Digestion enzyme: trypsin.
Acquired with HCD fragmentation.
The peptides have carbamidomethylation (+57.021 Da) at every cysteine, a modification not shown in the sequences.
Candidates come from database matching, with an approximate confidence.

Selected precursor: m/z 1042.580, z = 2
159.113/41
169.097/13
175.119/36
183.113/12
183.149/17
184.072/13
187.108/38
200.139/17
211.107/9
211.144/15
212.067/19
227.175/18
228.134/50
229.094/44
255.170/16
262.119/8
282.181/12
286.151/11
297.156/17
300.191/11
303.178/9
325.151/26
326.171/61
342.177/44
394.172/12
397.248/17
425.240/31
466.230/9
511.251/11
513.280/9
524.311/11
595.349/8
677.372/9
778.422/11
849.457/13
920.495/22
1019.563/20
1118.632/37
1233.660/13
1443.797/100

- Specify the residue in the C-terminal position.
  Arginine, R.

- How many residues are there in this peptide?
  Length: 19 residues.

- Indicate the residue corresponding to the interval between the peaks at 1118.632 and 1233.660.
  A residue mass of 115.027, that of aspartate (D), matches the observed gap of 115.028.

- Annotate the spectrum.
  175.12 (y1), 303.18 (y2), 677.37 (y5), 778.42 (y6), 849.46 (y7), 920.50 (y8), 1019.56 (y9), 1118.63 (y10), 1233.66 (y11), 1443.80 (y13), 187.11 (b2), 300.19 (b3), 286.15 (y2-NH3), 513.28 (y4-NH3), 169.10 (b2-H2O), 282.18 (b3-H2O), 511.25 (b5-NH3), 159.11 (a2), 183.15 (LP-CO internal), 200.14 (IN-CO internal), 211.14 (LP internal), 228.13 (IN internal), 229.09 (NN internal), 262.12 (FN internal), 326.17 (PLD internal), 342.18 (INN internal), 425.24 (PLDV internal), 524.31 (PLDVV internal), 595.35 (PLDVVA internal)

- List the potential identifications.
  - SVINNLPLDVVAATFNLQR, probability 0.99

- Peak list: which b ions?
  b2 and b3.

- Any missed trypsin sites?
  It has none.